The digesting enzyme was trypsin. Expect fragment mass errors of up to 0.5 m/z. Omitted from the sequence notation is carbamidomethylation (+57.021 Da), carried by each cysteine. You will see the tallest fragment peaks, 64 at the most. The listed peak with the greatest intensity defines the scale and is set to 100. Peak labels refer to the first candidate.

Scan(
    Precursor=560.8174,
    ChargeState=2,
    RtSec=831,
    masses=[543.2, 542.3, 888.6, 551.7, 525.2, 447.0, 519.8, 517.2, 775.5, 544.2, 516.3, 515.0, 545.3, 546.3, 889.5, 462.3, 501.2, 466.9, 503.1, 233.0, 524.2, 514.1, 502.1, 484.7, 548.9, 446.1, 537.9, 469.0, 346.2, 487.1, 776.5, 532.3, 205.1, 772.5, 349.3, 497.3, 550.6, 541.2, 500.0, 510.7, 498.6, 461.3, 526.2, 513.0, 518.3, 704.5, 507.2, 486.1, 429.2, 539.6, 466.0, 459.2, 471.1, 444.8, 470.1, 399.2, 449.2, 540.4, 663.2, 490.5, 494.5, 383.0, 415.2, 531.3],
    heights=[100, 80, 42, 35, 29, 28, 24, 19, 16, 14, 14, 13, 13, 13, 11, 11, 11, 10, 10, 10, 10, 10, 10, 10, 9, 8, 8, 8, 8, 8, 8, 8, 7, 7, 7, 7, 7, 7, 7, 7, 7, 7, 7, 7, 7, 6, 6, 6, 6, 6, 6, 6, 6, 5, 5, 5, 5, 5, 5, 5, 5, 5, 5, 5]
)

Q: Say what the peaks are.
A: y(3) +TTK 349.3, y(4) +L 462.3, y(6) +EI 704.5, y(7) +A 775.5, y(8) +L 888.6, y(8)^2+ 444.8, b(2) +TM 233.0, b(3) +L 346.2, b(7) 772.5, b(4)-H2O 399.2, a(2) 205.1, prec-H2O^2+ 551.7, y(7) M+1 776.5, y(8) M+1 889.5

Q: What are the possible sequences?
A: TMLAEILTTK
Est. probability: 0.99
Close rivals: n/a

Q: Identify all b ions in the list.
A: b2, b3 and b7.